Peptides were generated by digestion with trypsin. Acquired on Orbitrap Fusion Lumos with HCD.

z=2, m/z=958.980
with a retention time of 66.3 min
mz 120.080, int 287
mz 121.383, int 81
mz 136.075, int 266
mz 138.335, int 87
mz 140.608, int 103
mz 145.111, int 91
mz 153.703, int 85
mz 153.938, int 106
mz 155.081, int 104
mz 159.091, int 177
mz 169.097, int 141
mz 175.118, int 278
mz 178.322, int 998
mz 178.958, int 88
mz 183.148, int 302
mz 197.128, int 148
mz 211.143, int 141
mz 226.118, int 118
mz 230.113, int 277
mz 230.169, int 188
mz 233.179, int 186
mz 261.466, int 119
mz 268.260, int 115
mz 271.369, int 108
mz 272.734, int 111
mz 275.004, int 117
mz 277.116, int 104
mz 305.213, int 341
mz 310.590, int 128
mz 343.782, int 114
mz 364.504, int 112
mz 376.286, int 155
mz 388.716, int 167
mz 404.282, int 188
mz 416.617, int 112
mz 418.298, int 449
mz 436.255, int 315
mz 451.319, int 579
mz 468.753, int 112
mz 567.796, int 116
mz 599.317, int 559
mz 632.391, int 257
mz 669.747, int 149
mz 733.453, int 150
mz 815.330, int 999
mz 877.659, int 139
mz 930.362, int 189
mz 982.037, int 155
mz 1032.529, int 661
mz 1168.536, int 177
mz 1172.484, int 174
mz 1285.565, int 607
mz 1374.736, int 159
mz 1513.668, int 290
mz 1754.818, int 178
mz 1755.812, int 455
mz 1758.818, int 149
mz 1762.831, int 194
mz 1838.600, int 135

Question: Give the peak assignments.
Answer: {"Imm-Y": 136.075, "Imm-W": 159.091, "y1": 175.118, "tag ion": 305.213, "a1": 376.286, "b1": 404.282, "b3": 632.391, "y5": 815.330, "y6": 930.362, "y8": 1172.484, "y9": 1285.565, "y11": 1513.668}

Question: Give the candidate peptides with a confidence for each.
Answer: (+304.21)-VLDILEDYC(+57.02)MWR
Chance of being right: 99%

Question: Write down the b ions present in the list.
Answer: b1 and b3.